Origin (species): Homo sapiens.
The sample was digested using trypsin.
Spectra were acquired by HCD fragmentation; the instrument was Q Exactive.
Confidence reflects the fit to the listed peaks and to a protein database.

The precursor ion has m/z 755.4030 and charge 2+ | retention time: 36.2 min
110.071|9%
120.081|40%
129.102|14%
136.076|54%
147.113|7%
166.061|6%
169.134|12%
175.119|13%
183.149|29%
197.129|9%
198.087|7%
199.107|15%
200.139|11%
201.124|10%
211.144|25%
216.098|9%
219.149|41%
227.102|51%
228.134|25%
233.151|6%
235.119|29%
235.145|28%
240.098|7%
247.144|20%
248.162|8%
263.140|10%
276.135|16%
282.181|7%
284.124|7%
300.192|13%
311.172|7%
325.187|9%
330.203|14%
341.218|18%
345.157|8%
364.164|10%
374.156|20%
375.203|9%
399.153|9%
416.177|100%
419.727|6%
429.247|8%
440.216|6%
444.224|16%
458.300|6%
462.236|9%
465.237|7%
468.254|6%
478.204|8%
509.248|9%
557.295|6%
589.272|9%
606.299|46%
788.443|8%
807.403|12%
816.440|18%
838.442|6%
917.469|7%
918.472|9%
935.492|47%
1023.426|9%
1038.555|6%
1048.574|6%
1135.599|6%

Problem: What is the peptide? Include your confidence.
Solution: VFQSLPHENKPLT 0.99

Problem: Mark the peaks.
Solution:
233.151 → y2
330.203 → y3
458.300 → y4
838.442 → y7
419.727 → y7 2+
935.492 → y8
468.254 → y8 2+
1048.574 → y9
1135.599 → y10
247.144 → b2
375.203 → b3
462.236 → b4
917.469 → y8-H2O
918.472 → y8-NH3
444.224 → b4-H2O
219.149 → a2
364.164 → internal PHE
478.204 → internal PHEN
509.248 → internal HENK
606.299 → internal PHENK
110.071 → H immonium
120.081 → F immonium

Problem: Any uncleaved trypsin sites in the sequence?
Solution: Missed cleavages: none.

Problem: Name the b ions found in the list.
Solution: b2, b3 and b4.

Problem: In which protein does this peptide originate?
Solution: Cystatin-B (CSTB, P04080), residues 69 to 81.